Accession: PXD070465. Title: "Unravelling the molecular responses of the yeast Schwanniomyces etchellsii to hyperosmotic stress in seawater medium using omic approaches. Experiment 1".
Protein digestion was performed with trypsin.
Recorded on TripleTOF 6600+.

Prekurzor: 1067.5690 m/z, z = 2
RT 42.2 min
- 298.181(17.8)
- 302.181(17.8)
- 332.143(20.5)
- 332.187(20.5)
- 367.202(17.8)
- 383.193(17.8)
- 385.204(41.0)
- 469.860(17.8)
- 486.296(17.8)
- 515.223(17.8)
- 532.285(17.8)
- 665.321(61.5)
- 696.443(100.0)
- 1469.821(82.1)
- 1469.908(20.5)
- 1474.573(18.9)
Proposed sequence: TSITFDPFSDLTLPLPIEK (low)
Neutral mass: 2133.123 Da
Ions assigned: 486.296 is y4, 696.443 is y6, 1469.821 is y13, 665.321 is b6, 385.204 is b4-H2O, 532.285 is b5-H2O